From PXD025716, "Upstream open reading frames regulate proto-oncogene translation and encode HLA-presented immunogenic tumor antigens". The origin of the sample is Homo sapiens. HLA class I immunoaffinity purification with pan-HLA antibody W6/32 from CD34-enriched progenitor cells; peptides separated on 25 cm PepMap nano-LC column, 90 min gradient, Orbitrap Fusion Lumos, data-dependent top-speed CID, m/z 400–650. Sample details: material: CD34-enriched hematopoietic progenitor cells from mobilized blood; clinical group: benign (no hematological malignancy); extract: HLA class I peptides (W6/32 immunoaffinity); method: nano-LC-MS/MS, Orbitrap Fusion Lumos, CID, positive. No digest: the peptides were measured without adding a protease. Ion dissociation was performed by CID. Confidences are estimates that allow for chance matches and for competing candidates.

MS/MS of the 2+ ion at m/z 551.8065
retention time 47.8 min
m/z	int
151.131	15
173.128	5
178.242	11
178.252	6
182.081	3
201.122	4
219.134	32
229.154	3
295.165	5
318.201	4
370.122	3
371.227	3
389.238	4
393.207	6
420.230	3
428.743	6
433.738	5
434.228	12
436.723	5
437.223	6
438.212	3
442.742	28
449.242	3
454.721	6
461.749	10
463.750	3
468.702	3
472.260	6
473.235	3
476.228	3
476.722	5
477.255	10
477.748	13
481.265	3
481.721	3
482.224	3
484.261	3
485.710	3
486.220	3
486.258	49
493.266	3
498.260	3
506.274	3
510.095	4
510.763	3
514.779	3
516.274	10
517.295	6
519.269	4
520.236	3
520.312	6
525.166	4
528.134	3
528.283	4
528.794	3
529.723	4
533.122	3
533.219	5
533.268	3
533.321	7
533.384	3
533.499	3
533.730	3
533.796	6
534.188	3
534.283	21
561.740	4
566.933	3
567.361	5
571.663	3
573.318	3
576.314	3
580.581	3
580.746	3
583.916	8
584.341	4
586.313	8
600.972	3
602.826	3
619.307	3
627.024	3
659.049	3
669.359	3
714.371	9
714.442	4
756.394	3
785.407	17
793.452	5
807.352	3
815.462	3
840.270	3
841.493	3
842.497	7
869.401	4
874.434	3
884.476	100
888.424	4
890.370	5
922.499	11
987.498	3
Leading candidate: MRANIQAVSL, probability 99%
Error: +1.8 ppm | Bonds covered: 6 of 9 | Protein: Charged multivesicular body protein 2a (CHMP2A, O43633) | Measured neutral mass: 1101.598 Da
Ions assigned:
219.134  y(2)
318.201  y(3)
389.238  y(4)
517.295  y(5)
815.462  y(8)
586.313  b(5)
714.371  b(6)
785.407  b(7)
393.207  b(7)^2
884.476  b(8)
442.742  b(8)^2
486.258  b(9)^2
201.122  y(2)-H2O
371.227  y(4)-H2O
433.738  b(8)-H2O^2
434.228  b(8)-NH3^2
477.255  b(9)-H2O^2
477.748  b(9)-NH3^2